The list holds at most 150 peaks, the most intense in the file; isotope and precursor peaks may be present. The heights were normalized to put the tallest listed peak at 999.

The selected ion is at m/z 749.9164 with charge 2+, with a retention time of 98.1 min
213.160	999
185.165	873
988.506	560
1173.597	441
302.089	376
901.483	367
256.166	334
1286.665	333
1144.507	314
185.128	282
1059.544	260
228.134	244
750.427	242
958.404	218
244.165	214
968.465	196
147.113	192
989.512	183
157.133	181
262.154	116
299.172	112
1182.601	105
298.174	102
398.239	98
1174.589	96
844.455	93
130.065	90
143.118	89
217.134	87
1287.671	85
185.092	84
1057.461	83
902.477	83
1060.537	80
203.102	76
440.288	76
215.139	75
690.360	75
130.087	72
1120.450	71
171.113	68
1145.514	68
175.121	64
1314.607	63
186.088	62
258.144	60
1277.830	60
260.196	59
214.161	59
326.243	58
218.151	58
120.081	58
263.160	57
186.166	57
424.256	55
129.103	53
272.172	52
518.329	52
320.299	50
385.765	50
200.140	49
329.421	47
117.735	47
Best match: IVINASGPWSDLVK (secure, 99%)
PTMs: none
Elemental formula: C69H111N17O20
Theoretical neutral mass: 1497.8191 Da
Precursor mass error: -0.6 ppm
Matched intensity: 53%
Bond coverage: 7 of 13
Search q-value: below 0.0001
From protein: Alpha-glycerophosphate oxidase (BSQ49_00485, A0A3Q8CJF4)
Species: Liquorilactobacillus hordei
Order not shown by the fragments: I1-V2, P8-V13
Peak labels:
| m/z | ion |
|---|---|
| 147.11 | y1 |
| 844.46 | y7 |
| 901.48 | y8 |
| 988.51 | y9 |
| 1059.54 | y10 |
| 1173.60 | y11 |
| 1286.67 | y12 |
| 213.16 | b2 |
| 326.24 | b3 |
| 440.29 | b4 |
| 129.10 | y1-H2O |
| 130.09 | y1-NH3 |
| 185.17 | a2 |
| 186.09 | NA internal |
| 200.14 | IN-CO internal |
| 228.13 | IN internal |
| 299.17 | INA internal |
| 398.24 | VINA internal |
| 186.17 | a2 isotope |
| 214.16 | b2 isotope |
| 989.51 | y9 isotope |
| 1287.67 | y12 isotope |

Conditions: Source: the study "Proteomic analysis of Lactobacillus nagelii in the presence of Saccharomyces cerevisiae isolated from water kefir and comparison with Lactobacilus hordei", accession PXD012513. Conditions of this sample: organism: Liquorilactobacillus hordei; strain: TMW 1.1822; material: whole culture cells; treatment: none (single culture); time: 10 hour; medium: water kefir medium. Digest: trypsin. Instrument: Q Exactive HF; fragmentation: HCD.